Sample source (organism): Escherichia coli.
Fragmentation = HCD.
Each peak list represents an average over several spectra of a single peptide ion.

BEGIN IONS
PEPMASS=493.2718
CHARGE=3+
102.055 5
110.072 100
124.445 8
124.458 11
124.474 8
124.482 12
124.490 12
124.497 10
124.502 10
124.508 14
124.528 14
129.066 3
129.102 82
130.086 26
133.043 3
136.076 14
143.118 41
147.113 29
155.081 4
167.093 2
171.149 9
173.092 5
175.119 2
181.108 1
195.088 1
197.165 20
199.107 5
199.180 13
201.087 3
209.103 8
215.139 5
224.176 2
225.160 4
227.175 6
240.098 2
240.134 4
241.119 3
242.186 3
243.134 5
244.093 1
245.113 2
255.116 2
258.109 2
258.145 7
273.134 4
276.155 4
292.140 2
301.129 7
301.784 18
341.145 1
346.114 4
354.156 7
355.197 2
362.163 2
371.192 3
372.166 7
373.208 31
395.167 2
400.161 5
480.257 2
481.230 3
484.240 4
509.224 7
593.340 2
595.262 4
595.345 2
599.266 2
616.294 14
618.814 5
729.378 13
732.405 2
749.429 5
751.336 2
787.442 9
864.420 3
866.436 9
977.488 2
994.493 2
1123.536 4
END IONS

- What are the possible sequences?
  1. KIIEQHINEPEK (confidence 99%)

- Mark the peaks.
  110.072 → Imm-H
129.102 → y1-H2O
373.208 → y3
147.113 → y1
130.086 → y1-NH3
616.294 → y5
729.378 → y6
866.436 → y7
258.145 → y2-H2O
102.055 → Imm-E
749.429 → b6
618.814 → y10++
484.240 → y4-H2O
225.160 → b2-NH3
276.155 → y2
1123.536 → y9
371.192 → internal IEQ
242.186 → b2
994.493 → y8
355.197 → y3-H2O
595.345 → b5-NH3
395.167 → internal EQH
224.176 → b2-H2O
732.405 → b6-NH3
599.266 → y5-NH3
341.145 → internal NEP

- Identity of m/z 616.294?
  Peak m/z 616.294 -> y5: the last 5 residues (NEPEK), charge 1+.

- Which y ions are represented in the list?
  y1, y2, y3, y5, y6, y7, y8, y9 and y10.

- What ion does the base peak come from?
  The ion observed at m/z 110.072 is Imm-H. It represents the immonium ion of histidine.

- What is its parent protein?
  Tryptophan synthase alpha chain (trpA, P0A877), residues 239 to 250.